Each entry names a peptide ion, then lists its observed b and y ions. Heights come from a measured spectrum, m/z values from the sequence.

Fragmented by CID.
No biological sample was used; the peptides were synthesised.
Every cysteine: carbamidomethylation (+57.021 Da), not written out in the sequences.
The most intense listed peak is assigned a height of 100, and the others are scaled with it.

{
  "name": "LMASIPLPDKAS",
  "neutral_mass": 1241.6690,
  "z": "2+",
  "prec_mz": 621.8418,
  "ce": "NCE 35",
  "ms2": {"245.132": [4, "b2"],"305.182": [1, "y3"],"316.169": [3, "b3"],"364.203": [1, "y7^2"],"403.201": [4, "b4"],"464.261": [1, "y9^2"],"499.779": [7, "y10^2"],"516.285": [23, "b5"],"517.262": [27, "y5"],"533.802": [2, "b10^2"],"565.300": [7, "y11^2"],"569.320": [17, "b11^2"],"613.338": [38, "b6"],"726.422": [7, "b7"],"727.398": [100, "y7"],"840.483": [5, "y8"],"927.515": [5, "y9"],"938.502": [1, "b9"],"998.552": [10, "y10"],"1066.597": [2, "b10"],"1137.634": [1, "b11"]}
}

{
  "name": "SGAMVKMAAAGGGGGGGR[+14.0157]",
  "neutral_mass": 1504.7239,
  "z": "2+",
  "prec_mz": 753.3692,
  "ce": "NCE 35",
  "ms2": {"216.098": [2, "b3"],"347.138": [12, "b4"],"360.199": [1, "y4"],"401.202": [5, "y11^2"],"417.220": [3, "y5"],"446.207": [25, "b5"],"474.242": [8, "y6"],"531.263": [36, "y7"],"573.773": [1, "b14^2"],"574.302": [7, "b6"],"580.304": [9, "y14^2"],"588.285": [60, "y8"],"602.284": [1, "b15^2"],"630.795": [2, "b16^2"],"645.824": [12, "y15^2"],"659.322": [49, "y9"],"681.342": [5, "y16^2"],"705.342": [28, "b7"],"730.359": [56, "y10"],"776.379": [25, "b8"],"801.396": [69, "y11"],"847.416": [23, "b9"],"918.454": [27, "b10"],"932.437": [100, "y12"],"975.475": [9, "b11"],"1032.496": [4, "b12"],"1060.532": [53, "y13"],"1089.518": [3, "b13"],"1146.539": [2, "b14"],"1159.600": [8, "y14"],"1203.561": [2, "b15"],"1260.582": [2, "b16"],"1317.604": [1, "b17"]}
}

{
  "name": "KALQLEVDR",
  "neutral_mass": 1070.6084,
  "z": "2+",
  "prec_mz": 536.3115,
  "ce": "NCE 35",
  "ms2": {"175.119": [17, "y1"],"200.139": [6, "b2"],"221.145": [1, "b4^2"],"277.687": [4, "b5^2"],"290.146": [7, "y2"],"313.223": [9, "b3"],"316.174": [2, "y5^2"],"342.208": [3, "b6^2"],"380.203": [4, "y6^2"],"389.214": [24, "y3"],"391.742": [2, "b7^2"],"436.745": [3, "y7^2"],"441.282": [6, "b4"],"449.256": [8, "b8^2"],"472.264": [55, "y8^2"],"518.257": [100, "y4"],"554.366": [7, "b5"],"631.341": [43, "y5"],"683.409": [8, "b6"],"759.400": [40, "y6"],"782.477": [8, "b7"],"872.484": [58, "y7"],"897.504": [38, "b8"],"943.521": [68, "y8"]}
}